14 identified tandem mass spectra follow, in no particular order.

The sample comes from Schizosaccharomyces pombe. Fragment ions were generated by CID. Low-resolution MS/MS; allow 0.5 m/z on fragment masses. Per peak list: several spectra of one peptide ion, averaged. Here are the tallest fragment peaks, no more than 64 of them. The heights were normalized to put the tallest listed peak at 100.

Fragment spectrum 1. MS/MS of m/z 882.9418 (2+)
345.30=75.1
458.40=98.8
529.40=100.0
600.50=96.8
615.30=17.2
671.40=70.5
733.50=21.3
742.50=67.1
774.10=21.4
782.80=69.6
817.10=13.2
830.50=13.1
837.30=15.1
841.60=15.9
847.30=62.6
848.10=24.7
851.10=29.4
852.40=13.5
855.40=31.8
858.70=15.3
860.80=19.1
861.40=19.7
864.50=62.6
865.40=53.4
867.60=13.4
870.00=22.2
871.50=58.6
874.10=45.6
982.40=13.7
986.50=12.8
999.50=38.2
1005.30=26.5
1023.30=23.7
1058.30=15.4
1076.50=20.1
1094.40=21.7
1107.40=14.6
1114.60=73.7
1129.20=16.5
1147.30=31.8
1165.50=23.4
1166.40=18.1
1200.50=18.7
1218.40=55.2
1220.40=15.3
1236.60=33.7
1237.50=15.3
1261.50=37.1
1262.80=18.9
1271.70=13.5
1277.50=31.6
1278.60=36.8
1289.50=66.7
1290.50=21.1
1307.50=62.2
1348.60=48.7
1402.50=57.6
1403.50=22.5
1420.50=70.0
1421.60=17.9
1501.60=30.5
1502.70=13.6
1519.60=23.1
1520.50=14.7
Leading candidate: SISESFDQEAAAAIVAR (0.99)
Formula: C75H121N21O28; Organism: Schizosaccharomyces pombe
Explained peaks:
  345.30 y3 +VAR
  458.40 y4 +I
  529.40 y5 +A
  600.50 y6 +A
  671.40 y7 +A
  742.50 y8 +A
  871.50 y9 +E
  999.50 y10 +Q
  1114.60 y11 +D
  1261.50 y12 +F
  1348.60 y13 +S
  782.80 y15(2+) +SE
  1023.30 b9
  1094.40 b10 +A
  1165.50 b11 +A
  1236.60 b12 +A
  1307.50 b13 +A
  1420.50 b14 +I
  1519.60 b15 +V
  774.10 y15-H2O(2+)
  1005.30 b9-H2O
  1076.50 b10-H2O
  1289.50 b13-H2O
  874.10 precursor-H2O(2+)
  1166.40 b11 M+1
  1237.50 b12 M+1
  1290.50 b13-H2O M+1
  1421.60 b14 M+1
  1520.50 b15 M+1

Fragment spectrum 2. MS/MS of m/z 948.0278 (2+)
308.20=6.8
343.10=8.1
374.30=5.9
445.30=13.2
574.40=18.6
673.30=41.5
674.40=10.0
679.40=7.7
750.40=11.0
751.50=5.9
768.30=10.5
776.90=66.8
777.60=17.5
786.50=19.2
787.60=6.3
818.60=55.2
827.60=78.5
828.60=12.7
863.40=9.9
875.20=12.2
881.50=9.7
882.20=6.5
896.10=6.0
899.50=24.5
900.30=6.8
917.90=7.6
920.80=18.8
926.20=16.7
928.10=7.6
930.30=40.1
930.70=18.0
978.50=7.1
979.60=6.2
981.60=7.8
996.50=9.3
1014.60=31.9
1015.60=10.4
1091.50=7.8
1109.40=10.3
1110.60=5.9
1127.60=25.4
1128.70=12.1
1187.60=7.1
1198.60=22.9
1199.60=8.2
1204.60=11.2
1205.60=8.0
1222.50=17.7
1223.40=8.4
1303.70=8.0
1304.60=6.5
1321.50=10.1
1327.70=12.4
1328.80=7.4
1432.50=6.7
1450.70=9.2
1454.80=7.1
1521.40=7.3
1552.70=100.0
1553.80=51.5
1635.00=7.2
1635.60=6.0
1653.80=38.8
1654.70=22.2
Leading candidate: LQTPQEALDLIVEAINK (0.99)
Formula: C84H143N21O28; Organism: Schizosaccharomyces pombe
Explained peaks:
  374.30 y3 +INK
  445.30 y4 +A
  574.40 y5 +E
  673.30 y6 +V
  786.50 y7 +I
  899.50 y8 +L
  1014.60 y9 +D
  1127.60 y10 +L
  1198.60 y11 +A
  1327.70 y12 +E
  1552.70 y14 +PQ
  776.90 y14(2+)
  1653.80 y15 +T
  827.60 y15(2+)
  343.10 b3 +LQT
  768.30 b7
  881.50 b8 +L
  996.50 b9 +D
  1109.40 b10 +L
  1222.50 b11 +I
  1321.50 b12 +V
  1450.70 b13 +E
  1635.00 b15 +AI
  818.60 y15-H2O(2+)
  679.40 b6-H2O
  750.40 b7-H2O
  863.40 b8-H2O
  978.50 b9-H2O
  1091.50 b10-H2O
  1204.60 b11-H2O
  1303.70 b12-H2O
  674.40 y6 M+1
  787.60 y7 M+1
  1015.60 y9 M+1
  1128.70 y10 M+1
  1199.60 y11 M+1
  1223.40 b11 M+1
  1328.80 y12 M+1
  1553.80 y14 M+1
  1654.70 y15 M+1

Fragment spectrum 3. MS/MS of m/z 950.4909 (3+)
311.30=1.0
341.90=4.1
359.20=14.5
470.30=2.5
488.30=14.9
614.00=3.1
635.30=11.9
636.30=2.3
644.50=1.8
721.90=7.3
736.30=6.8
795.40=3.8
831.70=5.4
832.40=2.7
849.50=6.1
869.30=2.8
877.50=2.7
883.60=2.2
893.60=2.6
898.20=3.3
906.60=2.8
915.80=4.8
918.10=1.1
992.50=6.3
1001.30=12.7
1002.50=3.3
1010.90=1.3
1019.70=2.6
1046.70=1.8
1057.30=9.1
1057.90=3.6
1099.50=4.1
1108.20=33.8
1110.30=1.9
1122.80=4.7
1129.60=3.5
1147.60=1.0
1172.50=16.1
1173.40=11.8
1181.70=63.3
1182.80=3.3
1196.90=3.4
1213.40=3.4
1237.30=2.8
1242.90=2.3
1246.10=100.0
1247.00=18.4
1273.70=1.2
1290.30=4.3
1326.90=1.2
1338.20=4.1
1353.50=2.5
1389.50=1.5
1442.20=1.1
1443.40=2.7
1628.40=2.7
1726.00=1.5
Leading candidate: SGNSSFHLSGQAVVAFIQAVLTFEPSR (0.99)
Formula: C128H197N35O39; Organism: Schizosaccharomyces pombe
Explained peaks:
  359.20 y3 +PSR
  488.30 y4 +E
  635.30 y5 +F
  736.30 y6 +T
  849.50 y7 +L
  1019.70 y9 +AV
  1147.60 y10 +Q
  721.90 b15(2+)
  795.40 b16(2+) +F
  1001.30 b20(2+)
  1057.30 b21(2+) +L
  1108.20 b22(2+) +T
  1181.70 b23(2+) +F
  1246.10 b24(2+) +E
  1338.20 b26(2+) +PS
  470.30 y4-H2O
  832.40 y7-NH3
  1129.60 y10-H2O
  1172.50 b23-H2O(2+)
  1237.30 b24-H2O(2+)
  636.30 y5 M+1

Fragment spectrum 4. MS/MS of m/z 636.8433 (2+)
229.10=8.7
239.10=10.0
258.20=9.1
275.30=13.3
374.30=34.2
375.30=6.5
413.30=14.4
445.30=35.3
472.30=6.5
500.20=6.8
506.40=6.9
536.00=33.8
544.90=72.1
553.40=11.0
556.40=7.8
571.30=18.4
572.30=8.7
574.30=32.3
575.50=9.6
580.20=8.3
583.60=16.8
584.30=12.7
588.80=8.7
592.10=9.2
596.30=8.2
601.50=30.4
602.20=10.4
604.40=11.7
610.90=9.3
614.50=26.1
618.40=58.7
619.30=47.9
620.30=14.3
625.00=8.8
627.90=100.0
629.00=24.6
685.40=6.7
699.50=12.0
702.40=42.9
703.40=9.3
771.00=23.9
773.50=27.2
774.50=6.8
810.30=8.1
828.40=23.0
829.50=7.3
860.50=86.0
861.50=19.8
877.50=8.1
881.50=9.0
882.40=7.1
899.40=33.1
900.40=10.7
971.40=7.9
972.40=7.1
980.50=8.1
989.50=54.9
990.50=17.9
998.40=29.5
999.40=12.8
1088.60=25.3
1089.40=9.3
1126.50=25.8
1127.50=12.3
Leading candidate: LAVESAQEAVQK (0.99)
Formula: C54H93N15O20; Organism: Schizosaccharomyces pombe
Explained peaks:
  275.30 y2 +QK
  374.30 y3 +V
  445.30 y4 +A
  574.30 y5 +E
  702.40 y6 +Q
  773.50 y7 +A
  860.50 y8 +S
  989.50 y9 +E
  1088.60 y10 +V
  544.90 y10(2+)
  413.30 b4
  500.20 b5 +S
  571.30 b6 +A
  699.50 b7 +Q
  828.40 b8 +E
  899.40 b9 +A
  998.40 b10 +V
  1126.50 b11 +Q
  258.20 y2-NH3
  556.40 y5-H2O
  685.40 y6-NH3
  971.40 y9-H2O
  553.40 b6-H2O
  881.50 b9-H2O
  980.50 b10-H2O
  472.30 a5
  627.90 precursor-H2O(2+)
  375.30 y3 M+1
  572.30 b6 M+1
  703.40 y6 M+1
  774.50 y7 M+1
  829.50 b8 M+1
  861.50 y8 M+1
  900.40 b9 M+1
  990.50 y9 M+1
  999.40 b10 M+1
  1089.40 y10 M+1
  1127.50 b11 M+1

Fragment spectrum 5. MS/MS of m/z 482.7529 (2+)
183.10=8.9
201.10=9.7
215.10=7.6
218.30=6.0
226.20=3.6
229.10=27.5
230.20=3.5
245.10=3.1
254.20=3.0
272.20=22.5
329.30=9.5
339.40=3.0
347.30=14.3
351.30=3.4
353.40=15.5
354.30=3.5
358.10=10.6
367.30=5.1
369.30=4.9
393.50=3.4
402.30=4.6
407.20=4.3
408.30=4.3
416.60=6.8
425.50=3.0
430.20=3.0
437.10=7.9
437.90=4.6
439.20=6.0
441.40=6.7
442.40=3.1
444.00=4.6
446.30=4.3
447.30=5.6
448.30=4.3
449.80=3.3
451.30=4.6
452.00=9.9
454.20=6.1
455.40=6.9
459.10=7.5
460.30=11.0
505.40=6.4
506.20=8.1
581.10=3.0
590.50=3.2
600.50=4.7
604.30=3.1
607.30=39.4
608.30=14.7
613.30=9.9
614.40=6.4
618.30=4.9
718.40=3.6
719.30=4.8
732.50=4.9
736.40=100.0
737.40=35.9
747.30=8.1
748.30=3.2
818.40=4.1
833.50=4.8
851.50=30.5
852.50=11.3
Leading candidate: LDEFLEAK (0.99)
Formula: C44H69N9O15; Organism: Schizosaccharomyces pombe
Explained peaks:
  347.30 y3 +EAK
  460.30 y4 +L
  607.30 y5 +F
  736.40 y6 +E
  851.50 y7 +D
  229.10 b2 +LD
  358.10 b3 +E
  618.30 b5 +FL
  747.30 b6 +E
  818.40 b7 +A
  718.40 y6-H2O
  833.50 y7-H2O
  201.10 a2 or y2-NH3
  608.30 y5 M+1
  737.40 y6 M+1
  748.30 b6 M+1
  852.50 y7 M+1

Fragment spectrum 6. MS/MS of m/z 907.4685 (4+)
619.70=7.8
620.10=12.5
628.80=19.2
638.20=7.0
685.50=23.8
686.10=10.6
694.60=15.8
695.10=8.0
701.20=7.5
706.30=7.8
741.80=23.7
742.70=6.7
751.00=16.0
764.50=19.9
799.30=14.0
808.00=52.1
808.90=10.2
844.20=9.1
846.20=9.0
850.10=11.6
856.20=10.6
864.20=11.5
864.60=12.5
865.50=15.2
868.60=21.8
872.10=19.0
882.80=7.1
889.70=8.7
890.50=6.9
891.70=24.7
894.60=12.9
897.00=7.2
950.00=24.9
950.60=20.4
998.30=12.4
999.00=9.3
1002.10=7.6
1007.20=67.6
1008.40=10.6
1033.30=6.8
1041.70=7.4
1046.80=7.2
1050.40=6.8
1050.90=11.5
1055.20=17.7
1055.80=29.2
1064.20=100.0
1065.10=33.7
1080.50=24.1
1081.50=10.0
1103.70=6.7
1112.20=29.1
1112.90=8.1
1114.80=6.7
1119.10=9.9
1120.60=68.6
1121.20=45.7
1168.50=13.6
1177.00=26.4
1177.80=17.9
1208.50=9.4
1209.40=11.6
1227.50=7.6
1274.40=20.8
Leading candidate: LHQDLVGTPITVLINNVGQSHYM[+15.9949]PTSFAETTVK (0.90)
Formula: C161H256N42O51S; Organism: Schizosaccharomyces pombe
Explained peaks:
  1080.50 y10
  1227.50 y11 +M[+15.9949]
  764.50 y13(2+) +HY
  872.10 y15(2+) +QS
  950.00 y17(2+) +VG
  1064.20 y19(2+) +NN
  1120.60 y20(2+) +I
  1177.00 y21(2+) +L
  889.70 y24(3+) +ITV
  706.30 b6
  864.60 b8 +GT
  694.60 b13(2+)
  751.00 b14(2+) +I
  1050.90 b20(2+)
  1119.10 b21(2+) +H
  1274.40 b23(2+) +YM[+15.9949]
  1041.70 b20-H2O(2+)
  808.00 b15(2+) or y14(2+)
  1007.20 y18(2+) or b19(2+)
  1081.50 y10 M+1

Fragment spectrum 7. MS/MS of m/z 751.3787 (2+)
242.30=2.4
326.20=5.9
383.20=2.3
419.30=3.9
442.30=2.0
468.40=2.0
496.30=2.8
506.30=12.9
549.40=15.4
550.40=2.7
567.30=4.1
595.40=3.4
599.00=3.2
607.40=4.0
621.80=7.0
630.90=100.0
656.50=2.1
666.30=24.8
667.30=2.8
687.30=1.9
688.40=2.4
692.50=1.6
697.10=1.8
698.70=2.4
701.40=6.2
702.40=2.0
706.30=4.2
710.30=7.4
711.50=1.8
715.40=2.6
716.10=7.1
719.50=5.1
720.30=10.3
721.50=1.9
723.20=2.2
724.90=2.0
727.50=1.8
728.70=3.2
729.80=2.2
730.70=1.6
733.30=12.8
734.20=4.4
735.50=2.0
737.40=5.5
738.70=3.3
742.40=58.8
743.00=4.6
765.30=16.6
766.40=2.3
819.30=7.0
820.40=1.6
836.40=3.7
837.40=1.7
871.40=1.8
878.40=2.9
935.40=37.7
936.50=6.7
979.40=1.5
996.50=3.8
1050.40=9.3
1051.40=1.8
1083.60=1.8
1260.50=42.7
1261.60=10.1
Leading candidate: QIPIDGIVC[+57.0215]SPM[+15.9949]R (0.99)
Formula: C63H108N18O20S2; Organism: Schizosaccharomyces pombe
Explained peaks:
  419.30 y3 +PM[+15.9949]R
  506.30 y4 +S
  666.30 y5 +C[+57.0215]
  765.30 y6 +V
  383.20 y6(2+)
  878.40 y7 +I
  935.40 y8 +G
  1050.40 y9 +D
  1260.50 y11 +PI
  630.90 y11(2+)
  567.30 b5
  737.40 b7 +GI
  836.40 b8 +V
  996.50 b9 +C[+57.0215]
  1083.60 b10 +S
  549.40 b5-H2O
  607.40 b6-NH3
  719.50 b7-H2O
  720.30 b7-NH3
  742.40 precursor-H2O(2+)
  667.30 y5 M+1
  766.40 y6 M+1
  837.40 b8 M+1
  936.50 y8 M+1
  1051.40 y9 M+1
  1261.60 y11 M+1

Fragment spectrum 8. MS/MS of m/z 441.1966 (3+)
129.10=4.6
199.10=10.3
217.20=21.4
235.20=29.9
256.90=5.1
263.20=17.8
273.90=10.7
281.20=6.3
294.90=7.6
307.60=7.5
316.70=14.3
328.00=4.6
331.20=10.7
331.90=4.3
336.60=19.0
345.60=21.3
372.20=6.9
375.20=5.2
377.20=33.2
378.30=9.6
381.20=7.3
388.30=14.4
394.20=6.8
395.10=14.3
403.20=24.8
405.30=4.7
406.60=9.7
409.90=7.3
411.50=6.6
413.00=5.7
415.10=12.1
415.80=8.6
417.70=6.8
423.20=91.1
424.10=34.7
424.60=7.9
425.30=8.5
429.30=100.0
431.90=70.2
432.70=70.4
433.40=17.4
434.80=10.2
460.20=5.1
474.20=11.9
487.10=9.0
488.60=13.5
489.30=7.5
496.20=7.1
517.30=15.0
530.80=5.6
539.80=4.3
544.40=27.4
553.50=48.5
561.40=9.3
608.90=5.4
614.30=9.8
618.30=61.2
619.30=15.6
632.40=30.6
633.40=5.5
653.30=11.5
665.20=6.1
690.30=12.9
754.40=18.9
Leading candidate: KSEESEDGESPK (0.99)
Formula: C52H84N14O26; Organism: Schizosaccharomyces pombe
Explained peaks:
  331.20 y3 +SPK
  460.20 y4 +E
  517.30 y5 +G
  632.40 y6 +D
  316.70 y6(2+)
  381.20 y7(2+) +E
  489.30 y9(2+) +ES
  553.50 y10(2+) +E
  474.20 b4
  561.40 b5 +S
  281.20 b5(2+)
  690.30 b6 +E
  345.60 b6(2+)
  403.20 b7(2+) +D
  431.90 b8(2+) +G
  496.20 b9(2+) +E
  539.80 b10(2+) +S
  199.10 b2-NH3
  633.40 y6 M+1

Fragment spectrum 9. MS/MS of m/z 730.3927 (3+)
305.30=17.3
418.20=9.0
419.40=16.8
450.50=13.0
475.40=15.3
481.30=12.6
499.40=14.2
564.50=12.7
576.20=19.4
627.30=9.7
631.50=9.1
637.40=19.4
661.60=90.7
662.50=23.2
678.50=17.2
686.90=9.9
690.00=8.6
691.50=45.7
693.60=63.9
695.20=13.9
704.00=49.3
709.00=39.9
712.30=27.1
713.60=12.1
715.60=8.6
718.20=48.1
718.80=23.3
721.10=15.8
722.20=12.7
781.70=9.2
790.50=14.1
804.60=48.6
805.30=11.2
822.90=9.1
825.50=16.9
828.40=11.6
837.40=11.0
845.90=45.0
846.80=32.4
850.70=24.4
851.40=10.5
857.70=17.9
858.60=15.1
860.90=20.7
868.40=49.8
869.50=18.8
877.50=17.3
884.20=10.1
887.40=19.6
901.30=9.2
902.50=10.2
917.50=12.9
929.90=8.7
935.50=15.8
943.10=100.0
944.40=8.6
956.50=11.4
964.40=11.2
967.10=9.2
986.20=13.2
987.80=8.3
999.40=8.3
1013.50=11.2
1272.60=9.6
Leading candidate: SINAIQQLPC[+57.0215]FLIDTGISAK (0.99)
Formula: C97H161N25O30S; Organism: Schizosaccharomyces pombe
Explained peaks:
  305.30 y3 +SAK
  418.20 y4 +I
  475.40 y5 +G
  691.50 y7 +DT
  804.60 y8 +I
  917.50 y9 +L
  661.60 y12(2+) +PC[+57.0215]F
  718.20 y13(2+) +L
  845.90 y15(2+) +QQ
  902.50 y16(2+) +I
  499.40 b5
  627.30 b6 +Q
  868.40 b8 +QL
  1272.60 b11 +PC[+57.0215]F
  693.60 b12(2+) +L
  943.10 b17(2+)
  709.00 y13-H2O(2+)
  481.30 b5-H2O
  869.50 b8 M+1

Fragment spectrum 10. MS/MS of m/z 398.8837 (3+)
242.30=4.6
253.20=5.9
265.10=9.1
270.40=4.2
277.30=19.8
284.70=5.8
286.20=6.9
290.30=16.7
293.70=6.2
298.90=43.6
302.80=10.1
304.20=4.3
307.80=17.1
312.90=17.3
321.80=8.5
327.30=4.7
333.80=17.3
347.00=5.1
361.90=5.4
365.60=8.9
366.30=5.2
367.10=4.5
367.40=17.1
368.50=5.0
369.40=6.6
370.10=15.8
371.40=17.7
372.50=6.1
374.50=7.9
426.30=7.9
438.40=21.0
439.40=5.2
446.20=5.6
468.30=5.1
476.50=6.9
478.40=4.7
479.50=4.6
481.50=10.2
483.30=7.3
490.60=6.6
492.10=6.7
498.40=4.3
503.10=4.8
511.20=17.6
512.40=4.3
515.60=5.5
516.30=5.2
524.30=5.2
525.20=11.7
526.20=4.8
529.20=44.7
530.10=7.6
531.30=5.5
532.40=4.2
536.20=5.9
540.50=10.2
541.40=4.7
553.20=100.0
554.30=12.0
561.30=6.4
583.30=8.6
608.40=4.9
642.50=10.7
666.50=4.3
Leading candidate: KLEGTIDYQK (0.98)
Formula: C53H87N13O18; Organism: Schizosaccharomyces pombe
Explained peaks:
  438.40 y3 +YQK
  553.20 y4 +D
  277.30 y4(2+)
  666.50 y5 +I
  333.80 y5(2+)
  242.30 b2 +KL
  371.40 b3 +E
  529.20 b5 +GT
  642.50 b6 +I
  321.80 b6(2+)
  312.90 b6-H2O(2+)
  525.20 b9(2+) or y9-H2O(2+)
  372.50 b3 M+1
  439.40 y3 M+1
  530.10 b5 M+1
  554.30 y4 M+1

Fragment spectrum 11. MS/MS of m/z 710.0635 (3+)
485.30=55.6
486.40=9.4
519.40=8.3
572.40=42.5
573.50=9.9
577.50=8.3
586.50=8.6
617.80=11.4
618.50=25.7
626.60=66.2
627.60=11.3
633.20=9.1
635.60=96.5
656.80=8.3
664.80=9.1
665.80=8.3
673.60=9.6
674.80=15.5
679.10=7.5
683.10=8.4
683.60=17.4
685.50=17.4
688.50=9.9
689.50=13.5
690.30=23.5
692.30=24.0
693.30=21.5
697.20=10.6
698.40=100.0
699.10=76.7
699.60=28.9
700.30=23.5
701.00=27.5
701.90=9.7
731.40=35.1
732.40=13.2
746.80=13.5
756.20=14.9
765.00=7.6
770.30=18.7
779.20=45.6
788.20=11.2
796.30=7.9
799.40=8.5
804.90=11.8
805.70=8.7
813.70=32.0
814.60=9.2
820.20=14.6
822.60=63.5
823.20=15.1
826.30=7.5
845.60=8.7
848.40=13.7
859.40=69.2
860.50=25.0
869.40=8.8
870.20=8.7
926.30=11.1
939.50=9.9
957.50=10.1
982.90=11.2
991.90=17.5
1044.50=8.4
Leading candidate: KYNLVLQPQSGTNLSPLQK (0.99)
Formula: C95H158N26O29; Organism: Schizosaccharomyces pombe
Explained peaks:
  485.30 y4
  572.40 y5 +S
  685.50 y6 +L
  799.40 y7 +N
  957.50 y9 +GT
  1044.50 y10 +S
  635.60 y12(2+) +PQ
  699.10 y13(2+) +Q
  756.20 y14(2+) +L
  519.40 b4
  618.50 b5 +V
  731.40 b6 +L
  859.40 b7 +Q
  586.50 b10(2+) +PQS
  779.20 b14(2+)
  822.60 b15(2+) +S
  796.30 y15-H2O(2+)
  813.70 b15-H2O(2+)
  486.40 y4 M+1
  573.50 y5 M+1
  732.40 b6 M+1
  860.50 b7 M+1

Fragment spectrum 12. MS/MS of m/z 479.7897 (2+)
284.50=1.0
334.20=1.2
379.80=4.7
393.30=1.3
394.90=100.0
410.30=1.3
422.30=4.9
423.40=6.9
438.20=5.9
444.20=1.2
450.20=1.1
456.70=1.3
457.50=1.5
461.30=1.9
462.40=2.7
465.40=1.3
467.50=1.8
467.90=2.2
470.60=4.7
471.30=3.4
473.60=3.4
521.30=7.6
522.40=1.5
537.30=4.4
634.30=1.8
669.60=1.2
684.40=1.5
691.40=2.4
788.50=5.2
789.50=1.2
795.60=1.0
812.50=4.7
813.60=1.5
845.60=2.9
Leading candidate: LGPGLVFQK (0.99)
Formula: C46H75N11O11; Organism: Schizosaccharomyces pombe
Explained peaks:
  422.30 y3 +FQK
  521.30 y4 +V
  691.40 y6 +GL
  788.50 y7 +P
  394.90 y7(2+)
  845.60 y8 +G
  423.40 y8(2+)
  438.20 b5
  537.30 b6 +V
  812.50 b8 +FQ
  522.40 y4 M+1
  789.50 y7 M+1
  813.60 b8 M+1

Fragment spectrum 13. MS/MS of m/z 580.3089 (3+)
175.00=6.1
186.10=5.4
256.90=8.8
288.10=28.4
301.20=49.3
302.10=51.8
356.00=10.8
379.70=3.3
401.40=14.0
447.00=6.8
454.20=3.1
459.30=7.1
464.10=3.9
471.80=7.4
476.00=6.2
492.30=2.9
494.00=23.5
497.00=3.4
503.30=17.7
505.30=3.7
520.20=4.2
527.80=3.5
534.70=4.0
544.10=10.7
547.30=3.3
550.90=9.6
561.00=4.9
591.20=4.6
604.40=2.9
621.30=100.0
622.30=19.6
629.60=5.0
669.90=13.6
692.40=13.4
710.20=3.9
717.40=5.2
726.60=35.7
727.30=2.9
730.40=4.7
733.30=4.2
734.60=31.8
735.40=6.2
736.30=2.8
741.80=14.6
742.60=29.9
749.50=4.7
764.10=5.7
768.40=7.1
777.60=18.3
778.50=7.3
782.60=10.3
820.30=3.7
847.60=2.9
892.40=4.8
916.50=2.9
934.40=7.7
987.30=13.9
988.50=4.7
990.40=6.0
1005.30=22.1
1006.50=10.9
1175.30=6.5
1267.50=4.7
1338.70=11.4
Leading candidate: NAAVSDAFASAIGYLLR (0.99)
Formula: C78H123N21O24; Organism: Schizosaccharomyces pombe
Explained peaks:
  175.00 y1 +R
  288.10 y2 +L
  401.40 y3 +L
  621.30 y5 +GY
  734.60 y6 +I
  892.40 y8 +SA
  447.00 y8(2+)
  591.20 y11(2+) +AFA
  692.40 y13(2+) +SD
  741.80 y14(2+) +V
  777.60 y15(2+) +A
  186.10 b2 +NA
  256.90 b3 +A
  356.00 b4 +V
  934.40 b10
  1005.30 b11 +A
  503.30 b11(2+)
  1338.70 b14 +IGY
  669.90 b14(2+)
  726.60 b15(2+) +L
  782.60 b16(2+) +L
  379.70 b8-H2O(2+)
  987.30 b11-H2O
  550.90 b12-H2O(2+)
  622.30 y5 M+1
  735.40 y6 M+1

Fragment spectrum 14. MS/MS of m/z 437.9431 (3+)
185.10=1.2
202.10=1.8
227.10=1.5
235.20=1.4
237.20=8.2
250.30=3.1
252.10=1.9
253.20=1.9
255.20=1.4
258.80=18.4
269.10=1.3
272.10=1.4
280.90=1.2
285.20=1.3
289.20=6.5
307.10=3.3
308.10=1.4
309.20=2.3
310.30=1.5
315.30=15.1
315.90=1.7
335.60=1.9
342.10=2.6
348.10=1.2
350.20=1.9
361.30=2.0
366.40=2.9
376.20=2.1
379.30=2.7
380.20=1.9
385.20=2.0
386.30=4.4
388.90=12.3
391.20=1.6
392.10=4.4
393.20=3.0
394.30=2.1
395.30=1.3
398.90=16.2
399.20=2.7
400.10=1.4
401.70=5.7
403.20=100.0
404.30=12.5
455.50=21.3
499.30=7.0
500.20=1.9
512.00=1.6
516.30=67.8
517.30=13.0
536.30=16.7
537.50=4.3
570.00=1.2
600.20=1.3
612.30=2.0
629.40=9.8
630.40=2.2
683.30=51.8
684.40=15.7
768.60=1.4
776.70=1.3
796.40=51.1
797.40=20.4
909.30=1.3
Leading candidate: LPVLIFLLNNR (0.99)
Formula: C63H106N16O14; Organism: Schizosaccharomyces pombe
Explained peaks:
  289.20 y2 +NR
  403.20 y3 +N
  516.30 y4 +L
  258.80 y4(2+)
  629.40 y5 +L
  315.30 y5(2+)
  388.90 y6(2+) +F
  536.30 b5
  683.30 b6 +F
  796.40 b7 +L
  398.90 b7(2+)
  455.50 b8(2+) +L
  385.20 y3-H2O
  499.30 y4-NH3
  612.30 y5-NH3
  404.30 y3 M+1
  500.20 y4-NH3 M+1
  517.30 y4 M+1
  630.40 y5 M+1
  684.40 b6 M+1
  797.40 b7 M+1